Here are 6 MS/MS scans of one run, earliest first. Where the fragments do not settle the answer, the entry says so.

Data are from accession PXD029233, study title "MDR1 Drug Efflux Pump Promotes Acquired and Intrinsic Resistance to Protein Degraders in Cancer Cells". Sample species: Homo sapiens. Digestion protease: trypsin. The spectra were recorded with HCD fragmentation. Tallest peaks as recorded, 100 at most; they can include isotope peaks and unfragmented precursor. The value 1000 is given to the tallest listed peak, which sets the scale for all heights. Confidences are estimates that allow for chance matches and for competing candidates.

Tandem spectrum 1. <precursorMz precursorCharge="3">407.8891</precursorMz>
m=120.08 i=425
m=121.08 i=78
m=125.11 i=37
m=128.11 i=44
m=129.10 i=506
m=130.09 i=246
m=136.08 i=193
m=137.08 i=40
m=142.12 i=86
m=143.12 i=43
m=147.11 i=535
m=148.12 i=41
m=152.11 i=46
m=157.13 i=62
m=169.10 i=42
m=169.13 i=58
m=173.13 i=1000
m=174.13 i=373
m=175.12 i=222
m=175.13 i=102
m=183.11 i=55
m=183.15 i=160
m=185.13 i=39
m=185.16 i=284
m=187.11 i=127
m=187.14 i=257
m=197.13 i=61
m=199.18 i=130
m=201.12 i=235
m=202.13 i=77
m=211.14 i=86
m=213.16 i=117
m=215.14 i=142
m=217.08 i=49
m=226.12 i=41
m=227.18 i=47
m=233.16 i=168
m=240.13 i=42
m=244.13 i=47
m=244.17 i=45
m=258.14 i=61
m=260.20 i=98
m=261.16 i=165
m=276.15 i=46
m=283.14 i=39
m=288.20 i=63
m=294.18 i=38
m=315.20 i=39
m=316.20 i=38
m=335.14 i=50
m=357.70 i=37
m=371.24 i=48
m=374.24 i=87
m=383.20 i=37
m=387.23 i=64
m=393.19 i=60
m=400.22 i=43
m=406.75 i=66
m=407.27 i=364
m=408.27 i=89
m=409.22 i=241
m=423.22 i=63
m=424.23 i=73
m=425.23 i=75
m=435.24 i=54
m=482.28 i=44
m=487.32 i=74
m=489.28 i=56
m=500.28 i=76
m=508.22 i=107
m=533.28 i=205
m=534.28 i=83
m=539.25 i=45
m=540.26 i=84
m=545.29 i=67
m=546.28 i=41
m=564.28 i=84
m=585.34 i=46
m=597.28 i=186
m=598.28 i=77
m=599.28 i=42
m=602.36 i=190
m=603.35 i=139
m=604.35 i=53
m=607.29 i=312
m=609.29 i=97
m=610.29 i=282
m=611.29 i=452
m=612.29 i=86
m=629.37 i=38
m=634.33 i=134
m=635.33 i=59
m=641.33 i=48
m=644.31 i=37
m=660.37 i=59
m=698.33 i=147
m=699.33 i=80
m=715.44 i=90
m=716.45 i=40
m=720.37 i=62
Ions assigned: -
Best candidate: unidentified

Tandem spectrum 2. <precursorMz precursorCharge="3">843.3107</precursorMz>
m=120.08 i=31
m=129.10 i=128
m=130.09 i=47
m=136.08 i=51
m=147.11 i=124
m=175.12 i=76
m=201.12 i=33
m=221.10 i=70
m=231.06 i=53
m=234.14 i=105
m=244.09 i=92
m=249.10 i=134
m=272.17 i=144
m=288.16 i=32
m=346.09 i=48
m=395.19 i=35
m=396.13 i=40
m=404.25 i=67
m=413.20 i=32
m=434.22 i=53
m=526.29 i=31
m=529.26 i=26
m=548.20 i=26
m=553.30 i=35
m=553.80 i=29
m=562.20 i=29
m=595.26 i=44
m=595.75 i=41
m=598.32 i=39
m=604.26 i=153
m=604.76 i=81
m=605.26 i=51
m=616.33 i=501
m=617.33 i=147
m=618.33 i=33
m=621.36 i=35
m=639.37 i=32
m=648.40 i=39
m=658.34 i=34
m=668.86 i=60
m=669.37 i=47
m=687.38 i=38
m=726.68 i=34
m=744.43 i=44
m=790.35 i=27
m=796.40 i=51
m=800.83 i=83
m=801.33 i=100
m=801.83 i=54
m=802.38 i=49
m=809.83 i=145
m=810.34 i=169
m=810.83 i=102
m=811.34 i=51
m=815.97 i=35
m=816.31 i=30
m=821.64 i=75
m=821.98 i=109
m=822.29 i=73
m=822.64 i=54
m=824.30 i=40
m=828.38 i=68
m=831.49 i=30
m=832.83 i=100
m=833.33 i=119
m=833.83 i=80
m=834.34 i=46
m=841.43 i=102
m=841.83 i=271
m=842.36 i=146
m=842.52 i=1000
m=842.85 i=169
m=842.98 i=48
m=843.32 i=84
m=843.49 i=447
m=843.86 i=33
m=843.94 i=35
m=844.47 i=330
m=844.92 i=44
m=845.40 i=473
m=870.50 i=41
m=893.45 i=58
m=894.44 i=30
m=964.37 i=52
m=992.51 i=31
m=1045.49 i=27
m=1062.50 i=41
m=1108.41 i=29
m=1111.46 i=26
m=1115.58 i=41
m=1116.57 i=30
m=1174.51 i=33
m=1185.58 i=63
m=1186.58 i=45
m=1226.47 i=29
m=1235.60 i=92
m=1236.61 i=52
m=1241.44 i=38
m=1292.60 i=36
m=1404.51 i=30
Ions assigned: y1-H2O at 129.10; y1-NH3 at 130.09; imm Y at 136.08; y1 at 147.11; y2 at 234.14; b2-NH3 at 249.10; b3-NH3 at 396.13; y4 at 434.22; prec-CH4SO^3 at 821.98; prec^3 at 843.32; y10 at 1241.44; y11 at 1404.51
Best candidate: QHM[+15.9949]ENEMAHYAC[+57.0215]DC[+57.0215]WDAESK
Certainty: likely
Alternative assignments: QHMENEM[+15.9949]AHYAC[+57.0215]DC[+57.0215]WDAESK [long shot]
Too few site-determining ions to place the modification firmly.

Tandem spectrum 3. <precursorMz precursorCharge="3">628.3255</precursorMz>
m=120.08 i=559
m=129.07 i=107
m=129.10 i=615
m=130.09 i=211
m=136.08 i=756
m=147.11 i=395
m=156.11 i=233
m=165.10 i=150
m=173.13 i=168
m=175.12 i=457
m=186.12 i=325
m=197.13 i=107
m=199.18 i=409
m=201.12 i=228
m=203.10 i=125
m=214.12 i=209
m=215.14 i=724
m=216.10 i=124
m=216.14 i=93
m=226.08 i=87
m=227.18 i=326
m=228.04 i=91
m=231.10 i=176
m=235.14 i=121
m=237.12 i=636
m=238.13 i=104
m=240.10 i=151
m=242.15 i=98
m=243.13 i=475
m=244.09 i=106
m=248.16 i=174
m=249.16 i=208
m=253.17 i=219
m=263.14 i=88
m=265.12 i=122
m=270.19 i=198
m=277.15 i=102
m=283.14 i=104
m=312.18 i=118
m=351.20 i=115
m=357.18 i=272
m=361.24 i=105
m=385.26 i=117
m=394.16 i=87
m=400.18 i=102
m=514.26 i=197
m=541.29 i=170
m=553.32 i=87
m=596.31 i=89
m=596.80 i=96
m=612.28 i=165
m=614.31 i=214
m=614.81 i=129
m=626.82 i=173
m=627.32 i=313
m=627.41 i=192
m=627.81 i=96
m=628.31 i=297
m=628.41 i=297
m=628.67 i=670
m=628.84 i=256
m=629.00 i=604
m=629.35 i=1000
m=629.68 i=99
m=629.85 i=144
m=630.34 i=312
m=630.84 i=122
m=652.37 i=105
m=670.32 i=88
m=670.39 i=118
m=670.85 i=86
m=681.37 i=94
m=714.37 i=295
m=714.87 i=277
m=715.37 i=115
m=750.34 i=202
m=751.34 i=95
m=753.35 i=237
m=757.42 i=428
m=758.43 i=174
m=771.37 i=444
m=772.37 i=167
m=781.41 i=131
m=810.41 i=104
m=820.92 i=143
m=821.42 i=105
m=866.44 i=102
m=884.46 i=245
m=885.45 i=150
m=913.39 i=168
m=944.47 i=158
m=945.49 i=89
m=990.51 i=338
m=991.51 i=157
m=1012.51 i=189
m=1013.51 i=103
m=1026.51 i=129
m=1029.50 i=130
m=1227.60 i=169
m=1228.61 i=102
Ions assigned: y1 at 175.12; a2 at 215.14; a2 M+1 at 216.14; b2 at 243.13; y2 at 312.18; b3 at 357.18; y4 at 541.29; y10^2 at 614.31; y10^2 M+1 at 614.81; y5 at 670.32; y11^2 at 670.85; y12^2 at 714.37; y12^2 M+1 at 714.87; y12^2 M+2 at 715.37; y6-H2O at 753.35; y6 at 771.37; y14^2 at 820.92; y14^2 M+1 at 821.42; y7-H2O at 866.44; y7 at 884.46; y15^2 at 885.45; y8 at 1012.51; y8 M+1 at 1013.51; y10 at 1227.60; y10 M+1 at 1228.61
Best candidate: LENVSLSQQLTETQHR
Certainty: near certain
Chemical formula: C78H131N25O29 | Monoisotopic mass: 1881.9545 Da | Intensity explained: 25% | Bond coverage: 13 of 15 | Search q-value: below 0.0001 | Order not fixed by the main ion series: S7-Q8, T13-Q14
Looks chimeric with: IRPGEQEQYESTIGFK (3+, m/z 627.98): y1 at 147.11; b2 at 270.19; y3 at 351.20; b6 at 681.37; y7 at 781.41; b7 at 810.41; y8 at 944.47

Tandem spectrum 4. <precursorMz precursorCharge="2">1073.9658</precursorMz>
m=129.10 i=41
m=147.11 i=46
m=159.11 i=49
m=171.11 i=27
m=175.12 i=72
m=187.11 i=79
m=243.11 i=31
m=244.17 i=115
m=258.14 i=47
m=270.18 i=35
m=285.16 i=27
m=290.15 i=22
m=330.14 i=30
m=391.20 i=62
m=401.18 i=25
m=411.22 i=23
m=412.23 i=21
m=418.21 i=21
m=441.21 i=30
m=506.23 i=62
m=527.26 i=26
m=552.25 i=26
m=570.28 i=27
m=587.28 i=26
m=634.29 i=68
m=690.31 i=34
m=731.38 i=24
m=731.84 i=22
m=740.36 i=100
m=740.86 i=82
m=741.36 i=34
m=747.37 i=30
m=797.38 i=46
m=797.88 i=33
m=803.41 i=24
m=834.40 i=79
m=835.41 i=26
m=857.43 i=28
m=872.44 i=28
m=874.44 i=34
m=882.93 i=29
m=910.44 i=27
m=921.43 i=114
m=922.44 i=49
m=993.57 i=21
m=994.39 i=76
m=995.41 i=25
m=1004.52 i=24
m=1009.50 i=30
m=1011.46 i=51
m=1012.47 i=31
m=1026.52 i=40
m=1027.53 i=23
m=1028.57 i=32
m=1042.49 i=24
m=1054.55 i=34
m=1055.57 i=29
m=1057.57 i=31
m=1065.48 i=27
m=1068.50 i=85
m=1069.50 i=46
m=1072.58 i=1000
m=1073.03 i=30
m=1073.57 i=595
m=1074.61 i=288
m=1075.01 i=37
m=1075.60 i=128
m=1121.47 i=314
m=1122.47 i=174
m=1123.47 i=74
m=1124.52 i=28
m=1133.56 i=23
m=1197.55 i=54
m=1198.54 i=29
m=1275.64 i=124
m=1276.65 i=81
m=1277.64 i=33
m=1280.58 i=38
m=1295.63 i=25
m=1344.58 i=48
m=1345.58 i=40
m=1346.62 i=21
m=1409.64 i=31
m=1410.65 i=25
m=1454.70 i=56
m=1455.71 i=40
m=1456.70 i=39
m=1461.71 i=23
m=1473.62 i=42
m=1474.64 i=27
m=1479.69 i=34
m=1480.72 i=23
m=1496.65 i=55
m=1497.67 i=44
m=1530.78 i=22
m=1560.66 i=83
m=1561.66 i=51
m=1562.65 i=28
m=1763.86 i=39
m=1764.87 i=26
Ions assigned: y1-H2O at 129.10; y1 at 147.11; a2 at 159.11; b2 at 187.11; y2 at 244.17; b3 at 258.14; int SNQ at 330.14; y3 at 391.20; int ASNQ at 401.18; b5-H2O at 441.21; y4 at 506.23; b6 at 587.28; y5 at 634.29; y6 at 747.37; y7 at 834.40; y7 M+1 at 835.41; y8-CH4SO at 857.43; y8 at 921.43; y8 M+1 at 922.44; y9 at 1068.50; y9 M+1 at 1069.50; y10 at 1197.55; y11-CH4SO at 1280.58; y11 at 1344.58; y11 M+1 at 1345.58; y12 at 1473.62; y13-CH4SO at 1496.65; y13-CH4SO M+1 at 1497.67; y13 at 1560.66; y13 M+1 at 1561.66; y13 M+2 at 1562.65
Best candidate: SVASNQSEM[+15.9949]EFSSLQDM[+15.9949]PK
Certainty: near certain
Chemical formula: C87H139N23O36S2 | Monoisotopic mass: 2145.9195 Da | Intensity explained: 25% | Bond coverage: 15 of 18 | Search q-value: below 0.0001 | Order not fixed by the main ion series: S1-V2, S4-Q6

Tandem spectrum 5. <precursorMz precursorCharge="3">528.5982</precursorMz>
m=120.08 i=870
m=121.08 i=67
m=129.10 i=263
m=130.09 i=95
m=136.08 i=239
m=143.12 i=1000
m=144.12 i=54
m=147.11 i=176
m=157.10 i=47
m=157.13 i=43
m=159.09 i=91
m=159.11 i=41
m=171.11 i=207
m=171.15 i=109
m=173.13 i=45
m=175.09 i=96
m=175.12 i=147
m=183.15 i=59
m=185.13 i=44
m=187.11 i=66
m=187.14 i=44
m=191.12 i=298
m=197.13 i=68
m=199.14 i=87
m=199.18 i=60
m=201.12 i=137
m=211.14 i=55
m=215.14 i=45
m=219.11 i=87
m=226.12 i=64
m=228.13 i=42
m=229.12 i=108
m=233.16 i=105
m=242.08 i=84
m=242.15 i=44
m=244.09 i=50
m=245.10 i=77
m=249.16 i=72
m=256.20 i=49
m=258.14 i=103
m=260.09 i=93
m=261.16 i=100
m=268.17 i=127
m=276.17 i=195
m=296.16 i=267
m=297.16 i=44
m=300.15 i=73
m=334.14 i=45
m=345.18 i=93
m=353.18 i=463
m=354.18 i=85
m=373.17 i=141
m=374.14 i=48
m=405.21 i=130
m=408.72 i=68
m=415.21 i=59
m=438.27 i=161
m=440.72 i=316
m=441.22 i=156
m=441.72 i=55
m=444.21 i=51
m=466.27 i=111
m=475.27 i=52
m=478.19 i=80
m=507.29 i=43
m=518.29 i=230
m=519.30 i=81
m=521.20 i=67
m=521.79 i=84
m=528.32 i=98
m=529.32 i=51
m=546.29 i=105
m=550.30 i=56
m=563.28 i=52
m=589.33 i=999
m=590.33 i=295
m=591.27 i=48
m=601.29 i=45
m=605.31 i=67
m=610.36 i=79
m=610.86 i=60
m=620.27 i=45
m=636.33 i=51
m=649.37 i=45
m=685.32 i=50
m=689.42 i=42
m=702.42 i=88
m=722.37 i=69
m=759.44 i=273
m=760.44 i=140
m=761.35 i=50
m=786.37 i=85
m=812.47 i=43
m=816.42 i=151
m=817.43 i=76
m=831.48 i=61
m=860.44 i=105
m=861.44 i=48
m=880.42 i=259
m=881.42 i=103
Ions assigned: imm F at 120.08; imm F M+1 at 121.08; y1-H2O at 129.10; y1-NH3 at 130.09; y1 at 147.11; a2 at 191.12; b2 at 219.11; int DSG-H2O at 242.08; int SGI at 258.14; int DSG at 260.09; y2 at 261.16; b3 at 334.14; int DSGI at 373.17; int PM[+15.9949]E at 374.14; y7-CH4SO^2 at 408.72; y7^2 at 440.72; y7^2 M+1 at 441.22; y7^2 M+2 at 441.72; b5 at 478.19; y4 at 507.29; int PM[+15.9949]EF at 521.20; a6 at 563.28; b6 at 591.27; int PM[+15.9949]EFV at 620.27; y5 at 636.33; y7-CH4SO at 816.42; y7-CH4SO M+1 at 817.43; y7 at 880.42; y7 M+1 at 881.42
Best candidate: AFDSGIIPM[+15.9949]EFVNK
Certainty: near certain
Chemical formula: C72H110N16O22S | Monoisotopic mass: 1582.7701 Da | Intensity explained: 32% | Bond coverage: 9 of 13 | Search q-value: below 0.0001 | Order not fixed by the main ion series: A1-F2, S4-G5, P8-M9, F11-V12

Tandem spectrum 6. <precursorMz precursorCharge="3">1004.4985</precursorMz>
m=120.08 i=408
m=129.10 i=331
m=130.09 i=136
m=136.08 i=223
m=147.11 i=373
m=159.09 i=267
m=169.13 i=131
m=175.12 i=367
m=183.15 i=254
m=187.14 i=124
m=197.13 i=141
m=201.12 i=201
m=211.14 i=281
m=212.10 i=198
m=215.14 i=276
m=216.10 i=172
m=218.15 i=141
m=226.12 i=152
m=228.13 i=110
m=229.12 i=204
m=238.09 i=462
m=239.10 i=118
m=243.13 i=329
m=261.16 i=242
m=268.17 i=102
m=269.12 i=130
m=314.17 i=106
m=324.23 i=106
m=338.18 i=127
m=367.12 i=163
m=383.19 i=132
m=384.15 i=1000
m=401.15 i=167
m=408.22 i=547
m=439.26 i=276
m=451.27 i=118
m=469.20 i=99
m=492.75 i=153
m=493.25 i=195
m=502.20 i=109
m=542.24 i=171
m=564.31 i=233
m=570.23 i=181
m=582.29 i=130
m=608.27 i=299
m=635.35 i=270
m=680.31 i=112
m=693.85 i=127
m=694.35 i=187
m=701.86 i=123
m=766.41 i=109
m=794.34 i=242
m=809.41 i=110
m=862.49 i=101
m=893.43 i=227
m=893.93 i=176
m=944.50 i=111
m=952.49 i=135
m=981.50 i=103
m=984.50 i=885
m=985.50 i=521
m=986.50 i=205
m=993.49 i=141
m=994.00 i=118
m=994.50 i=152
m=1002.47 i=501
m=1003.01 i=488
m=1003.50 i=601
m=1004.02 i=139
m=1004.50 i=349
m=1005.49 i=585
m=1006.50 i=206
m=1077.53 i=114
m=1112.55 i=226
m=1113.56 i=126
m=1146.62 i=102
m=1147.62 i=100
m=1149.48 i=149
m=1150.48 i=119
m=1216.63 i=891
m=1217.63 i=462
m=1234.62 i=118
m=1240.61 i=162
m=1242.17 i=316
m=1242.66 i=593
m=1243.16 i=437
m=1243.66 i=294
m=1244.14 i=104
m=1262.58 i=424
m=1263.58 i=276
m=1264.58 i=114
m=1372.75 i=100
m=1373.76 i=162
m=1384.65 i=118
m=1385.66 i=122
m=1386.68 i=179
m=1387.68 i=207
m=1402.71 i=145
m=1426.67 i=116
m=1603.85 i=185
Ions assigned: imm Y at 136.08; imm W at 159.09; y1 at 175.12; y2 at 338.18; y3 at 451.27; y7^2 at 492.75; b11^2 at 680.31; y7 at 984.50; y7 M+1 at 985.50; y7 M+2 at 986.50; prec^3 at 1004.50; y8 at 1112.55; y8 M+1 at 1113.56; y9 at 1240.61; b10 at 1262.58; b10 M+1 at 1263.58; b10 M+2 at 1264.58; y11 at 1426.67
Best candidate: WDQDYDRAVLPLLDAQQPC[+57.0215]YLLYR
Certainty: very likely
Chemical formula: C137H203N35O40S | Monoisotopic mass: 3010.4647 Da | Intensity explained: 20% | Bond coverage: 9 of 23 | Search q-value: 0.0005 | Order not fixed by the main ion series: W1-L10, D14-A15, P18-L21